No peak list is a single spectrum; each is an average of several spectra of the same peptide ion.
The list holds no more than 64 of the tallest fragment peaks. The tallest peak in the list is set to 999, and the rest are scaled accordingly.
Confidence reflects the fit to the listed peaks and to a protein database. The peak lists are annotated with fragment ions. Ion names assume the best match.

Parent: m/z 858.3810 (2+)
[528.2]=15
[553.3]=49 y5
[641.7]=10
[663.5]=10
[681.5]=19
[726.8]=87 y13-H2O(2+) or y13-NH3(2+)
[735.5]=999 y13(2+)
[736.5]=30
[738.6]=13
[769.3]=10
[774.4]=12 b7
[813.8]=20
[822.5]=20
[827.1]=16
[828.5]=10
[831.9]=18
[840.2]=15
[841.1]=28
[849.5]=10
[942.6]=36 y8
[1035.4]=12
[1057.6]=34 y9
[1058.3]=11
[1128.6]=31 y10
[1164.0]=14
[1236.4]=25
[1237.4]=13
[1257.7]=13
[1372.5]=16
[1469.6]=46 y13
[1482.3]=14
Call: FVPDEADNFQFGDSK 99%
Mods: none
Bonds covered: 5 of 14
From protein: Uncharacterized nucleolar protein C2C4.08 (SPAC2C4.08, O14041)
Taxon: Schizosaccharomyces pombe

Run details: The sample originates from Schizosaccharomyces pombe. MS/MS fragmentation: CID. Fragment masses are of low resolution, good to about 0.5 m/z.